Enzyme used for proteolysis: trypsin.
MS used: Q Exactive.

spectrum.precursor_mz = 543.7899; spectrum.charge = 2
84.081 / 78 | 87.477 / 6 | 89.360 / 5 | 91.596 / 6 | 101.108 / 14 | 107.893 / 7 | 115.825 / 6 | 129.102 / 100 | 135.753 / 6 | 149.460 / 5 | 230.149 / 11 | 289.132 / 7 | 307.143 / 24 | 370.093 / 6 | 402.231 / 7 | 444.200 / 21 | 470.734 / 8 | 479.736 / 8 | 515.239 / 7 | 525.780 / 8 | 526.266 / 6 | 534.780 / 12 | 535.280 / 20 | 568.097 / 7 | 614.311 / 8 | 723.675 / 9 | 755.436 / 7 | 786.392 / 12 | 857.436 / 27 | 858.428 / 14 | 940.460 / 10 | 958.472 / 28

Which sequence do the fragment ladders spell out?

Neutral mass 1085.565 Da (precursor m/z 543.7899, 2+).

The y ladder begins at 19.018 (water plus a proton) and is read from the C-terminus:
y2 307.143: +288.125 = a gap (could be C(+57.02) + K, in either order)
y3 444.200: +137.057 = H
y4 515.239: +71.039 = A
y5 614.311: +99.072 = V
y7 786.392: +172.081 = a gap (could be A + T, in either order)
y8 857.436: +71.044 = A
y9 958.472: +101.036 = T
From the last y ion to the whole peptide (MH+): 128.10 = K

Beginning at a proton (1.007), read the b ions from the N-terminus:
b2 230.149: +229.142 = a gap (could be K + T, in either order)
b4 402.231: +172.082 = a gap (could be A + T, in either order)
b? 940.460: +538.229 = an open gap
The last b ion falls 128.10 short of MH+ minus water, which corresponds to K

Given the precursor mass, the b ion at 402.231 and the y ion at 786.392 break bonds that are 101.04 apart: T
Given the precursor mass, the b ion at 402.231 and the y ion at 614.311 break bonds that are 71.04 apart: A
Given the precursor mass, the b ion at 940.460 and the y ion at 307.143 break bonds that are 160.02 apart: C(+57.02)

KTATAVAHC(+57.02)K, calculated mass 1085.565 Da, is the peptide that was matched.

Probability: 99%
Peak annotations: imm(K-17) = 84.08 | a1 = 101.11 | y1-18 = 129.10 | b2 = 230.15 | y2-18 = 289.13 | y2 = 307.14 | b4 = 402.23 | y3 = 444.20 | b9(2+) = 470.73 | y9(2+) = 479.74 | y4 = 515.24 | precursor-18(2+) = 534.78 | precursor-17(2+) = 535.28 | y5 = 614.31 | y7 = 786.39 | y8 = 857.44 | b9 = 940.46 | y9 = 958.47